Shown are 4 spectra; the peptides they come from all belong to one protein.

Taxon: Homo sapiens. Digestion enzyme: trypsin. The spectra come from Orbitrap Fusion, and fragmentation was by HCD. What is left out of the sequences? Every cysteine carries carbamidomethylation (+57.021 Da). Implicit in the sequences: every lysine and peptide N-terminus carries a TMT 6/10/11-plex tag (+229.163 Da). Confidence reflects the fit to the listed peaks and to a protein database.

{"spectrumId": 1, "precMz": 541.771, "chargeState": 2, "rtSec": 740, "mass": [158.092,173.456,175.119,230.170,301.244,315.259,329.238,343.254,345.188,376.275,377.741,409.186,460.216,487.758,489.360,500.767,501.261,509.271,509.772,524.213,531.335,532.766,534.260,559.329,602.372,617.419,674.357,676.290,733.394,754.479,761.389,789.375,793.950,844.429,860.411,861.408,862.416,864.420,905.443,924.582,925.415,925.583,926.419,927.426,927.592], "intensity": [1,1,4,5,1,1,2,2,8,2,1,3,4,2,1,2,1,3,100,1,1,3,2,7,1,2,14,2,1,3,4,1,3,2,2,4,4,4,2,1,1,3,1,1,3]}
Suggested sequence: LTDDSM[Oxidation]R [near certain, 98%]
Fragment annotation: 175.119 (y1) | 409.186 (y3) | 524.213 (y4) | 343.254 (b1) | 559.329 (b3) | 674.357 (b4) | 761.389 (b5) | 158.092 (y1-NH3) | 345.188 (y3-CH4SO) | 460.216 (y4-CH4SO) | 676.290 (y6-CH4SO) | 844.429 (b6-CH4SO) | 315.259 (a1) | 531.335 (a3) | 733.394 (a5) | 509.772 (parent-CH4SO++) | 532.766 (parent-H2O++) | 230.170 (intact tag)

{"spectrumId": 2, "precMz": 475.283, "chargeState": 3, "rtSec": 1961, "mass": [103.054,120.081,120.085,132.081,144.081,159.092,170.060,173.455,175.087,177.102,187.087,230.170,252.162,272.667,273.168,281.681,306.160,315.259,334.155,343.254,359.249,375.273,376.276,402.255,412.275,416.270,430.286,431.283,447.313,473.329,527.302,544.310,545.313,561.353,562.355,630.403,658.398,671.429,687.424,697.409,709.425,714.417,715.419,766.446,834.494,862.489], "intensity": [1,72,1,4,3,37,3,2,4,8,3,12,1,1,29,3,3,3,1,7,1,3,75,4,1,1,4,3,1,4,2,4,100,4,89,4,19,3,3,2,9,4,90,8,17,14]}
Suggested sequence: LSDIGFWK [near certain, 99%]
Fragment annotation: 376.276 (y1) | 562.355 (y2) | 281.681 (y2++) | 709.425 (y3) | 766.446 (y4) | 343.254 (b1) | 430.286 (b2) | 545.313 (b3) | 658.398 (b4) | 715.419 (b5) | 862.489 (b6) | 359.249 (y1-NH3) | 273.168 (y2-NH3++) | 412.275 (b2-H2O) | 527.302 (b3-H2O) | 697.409 (b5-H2O) | 315.259 (a1) | 630.403 (a4) | 687.424 (a5) | 834.494 (a6) | 306.160 (internal FW-CO) | 334.155 (internal FW) | 120.081 (immonium F) | 159.092 (immonium W) | 230.170 (intact tag)

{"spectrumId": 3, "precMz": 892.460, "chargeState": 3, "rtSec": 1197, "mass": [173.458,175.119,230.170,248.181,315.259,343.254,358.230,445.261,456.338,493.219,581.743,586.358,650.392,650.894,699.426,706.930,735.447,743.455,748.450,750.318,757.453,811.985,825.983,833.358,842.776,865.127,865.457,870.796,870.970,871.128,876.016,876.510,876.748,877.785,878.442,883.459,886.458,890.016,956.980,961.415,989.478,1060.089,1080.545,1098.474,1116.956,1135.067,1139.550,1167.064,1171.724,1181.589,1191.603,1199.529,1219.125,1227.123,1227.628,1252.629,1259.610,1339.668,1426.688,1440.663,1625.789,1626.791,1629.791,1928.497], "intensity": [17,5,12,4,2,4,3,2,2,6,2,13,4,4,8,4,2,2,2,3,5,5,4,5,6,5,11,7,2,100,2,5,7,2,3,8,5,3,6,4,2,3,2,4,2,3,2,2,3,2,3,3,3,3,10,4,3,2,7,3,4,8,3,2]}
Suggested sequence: LLQDKDQLTHQM[Oxidation]QEGTCR [near certain, 99%]
Fragment annotation: 175.119 (y1) | 493.219 (y4) | 750.318 (y6) | 581.743 (y9++) | 1167.064 (y17++) | 343.254 (b1) | 456.338 (b2) | 699.426 (b4) | 586.358 (b6++) | 650.392 (b7++) | 706.930 (b8++) | 757.453 (b9++) | 825.983 (b10++) | 890.016 (b11++) | 833.358 (y7-CH4SO) | 961.415 (y8-CH4SO) | 1098.474 (y9-CH4SO) | 1199.529 (y10-CH4SO) | 1440.663 (y12-CH4SO) | 1135.067 (y17-CH4SO++) | 748.450 (b9-H2O++) | 315.259 (a1) | 871.128 (parent-CH4SO+++) | 886.458 (parent-H2O+++) | 230.170 (intact tag) | 650.894 (b7++ 13C)

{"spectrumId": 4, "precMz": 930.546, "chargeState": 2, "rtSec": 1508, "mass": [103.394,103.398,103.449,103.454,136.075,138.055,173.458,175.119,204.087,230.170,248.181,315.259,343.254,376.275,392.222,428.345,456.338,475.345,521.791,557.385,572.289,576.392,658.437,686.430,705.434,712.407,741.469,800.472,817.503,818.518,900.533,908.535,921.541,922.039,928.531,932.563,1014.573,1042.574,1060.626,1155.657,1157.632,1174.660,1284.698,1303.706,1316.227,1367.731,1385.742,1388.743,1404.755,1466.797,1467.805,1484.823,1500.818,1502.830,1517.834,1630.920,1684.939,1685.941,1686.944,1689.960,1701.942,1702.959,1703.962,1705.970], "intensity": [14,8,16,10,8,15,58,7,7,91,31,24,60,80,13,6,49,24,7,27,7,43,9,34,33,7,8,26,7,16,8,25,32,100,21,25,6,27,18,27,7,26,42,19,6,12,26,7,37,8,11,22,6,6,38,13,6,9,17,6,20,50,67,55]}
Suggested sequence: LLTENQNLETVK [near certain, 99%]
Fragment annotation: 376.275 (y1) | 475.345 (y2) | 576.392 (y3) | 705.434 (y4) | 818.518 (y5) | 932.563 (y6) | 1060.626 (y7) | 1174.660 (y8) | 1303.706 (y9) | 1404.755 (y10) | 1517.834 (y11) | 343.254 (b1) | 456.338 (b2) | 557.385 (b3) | 686.430 (b4) | 800.472 (b5) | 928.531 (b6) | 1042.574 (b7) | 1155.657 (b8) | 1284.698 (b9) | 1385.742 (b10) | 1484.823 (b11) | 1157.632 (y8-NH3) | 1500.818 (y11-NH3) | 1367.731 (b10-H2O) | 1466.797 (b11-H2O) | 315.259 (a1) | 428.345 (a2) | 658.437 (a4) | 900.533 (a6) | 1014.573 (a7) | 921.541 (parent-H2O++) | 922.039 (parent-NH3++) | 230.170 (intact tag) | 1467.805 (b11-H2O 13C)

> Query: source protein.
Tektin-5 (TEKT5, Q96M29).

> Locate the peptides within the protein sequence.
LTDDSMR (115-121), LLQDKDQLTHQMQEGTCR (122-139), LSDIGFWK (145-152), LLTENQNLETVK (162-173).

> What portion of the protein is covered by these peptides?
They cover 45 of 485 residues (9%).